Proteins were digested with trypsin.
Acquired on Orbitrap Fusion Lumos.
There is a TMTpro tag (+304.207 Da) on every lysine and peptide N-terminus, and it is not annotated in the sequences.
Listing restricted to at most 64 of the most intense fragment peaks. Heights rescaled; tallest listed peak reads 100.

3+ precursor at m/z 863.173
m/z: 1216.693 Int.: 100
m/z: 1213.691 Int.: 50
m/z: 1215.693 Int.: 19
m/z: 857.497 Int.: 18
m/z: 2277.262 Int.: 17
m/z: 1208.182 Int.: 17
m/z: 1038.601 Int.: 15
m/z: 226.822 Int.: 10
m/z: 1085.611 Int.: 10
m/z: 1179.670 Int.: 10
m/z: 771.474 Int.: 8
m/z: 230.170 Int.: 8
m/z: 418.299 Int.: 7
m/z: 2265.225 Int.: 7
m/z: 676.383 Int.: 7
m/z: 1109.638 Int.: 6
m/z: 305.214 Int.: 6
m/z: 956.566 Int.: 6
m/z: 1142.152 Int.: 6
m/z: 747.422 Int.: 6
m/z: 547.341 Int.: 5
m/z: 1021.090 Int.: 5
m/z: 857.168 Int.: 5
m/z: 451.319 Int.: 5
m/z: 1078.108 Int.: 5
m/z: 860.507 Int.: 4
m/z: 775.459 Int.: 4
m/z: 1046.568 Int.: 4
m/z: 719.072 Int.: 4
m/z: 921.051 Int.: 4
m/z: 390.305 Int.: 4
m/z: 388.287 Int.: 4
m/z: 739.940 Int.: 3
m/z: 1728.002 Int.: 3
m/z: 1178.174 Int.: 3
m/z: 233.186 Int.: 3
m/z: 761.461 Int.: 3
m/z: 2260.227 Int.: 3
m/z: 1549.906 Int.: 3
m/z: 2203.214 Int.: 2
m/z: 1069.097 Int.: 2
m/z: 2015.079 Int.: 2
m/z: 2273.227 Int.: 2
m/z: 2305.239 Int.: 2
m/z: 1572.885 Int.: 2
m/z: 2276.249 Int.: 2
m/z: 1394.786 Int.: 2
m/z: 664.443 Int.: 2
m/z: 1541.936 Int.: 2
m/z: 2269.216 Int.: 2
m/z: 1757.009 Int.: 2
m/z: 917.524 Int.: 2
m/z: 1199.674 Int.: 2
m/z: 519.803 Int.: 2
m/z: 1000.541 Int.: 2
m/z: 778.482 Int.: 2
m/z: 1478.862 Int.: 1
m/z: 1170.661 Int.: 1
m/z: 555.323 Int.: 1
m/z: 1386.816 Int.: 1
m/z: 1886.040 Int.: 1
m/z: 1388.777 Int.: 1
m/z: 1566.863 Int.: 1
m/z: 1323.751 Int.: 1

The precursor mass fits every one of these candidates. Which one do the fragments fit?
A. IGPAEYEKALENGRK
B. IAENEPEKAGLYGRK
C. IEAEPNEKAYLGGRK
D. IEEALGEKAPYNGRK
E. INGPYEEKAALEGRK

Option D: IEEALGEKAPYNGRK.

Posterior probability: 0.99
Assignments: y1 451.319, y3 664.443, y4 778.482, y6 1038.601, y6²⁺ 519.803, y7 1109.638, y7²⁺ 555.323, y8 1541.936, y8²⁺ 771.474, y10 1728.002, y11²⁺ 921.051, y12²⁺ 956.566, y13²⁺ 1021.090, y14²⁺ 1085.611, b1 418.299, b2 547.341, b3 676.383, b4 747.422, b5 860.507, b6 917.524, b7 1046.568, b8 1478.862, b8²⁺ 739.940, b9 1549.906, b9²⁺ 775.459, b14²⁺ 1069.097, y4-NH3 761.461, a1 390.305, precursor-H2O³⁺ 857.168, precursor-NH3³⁺ 857.497, tag ion 305.214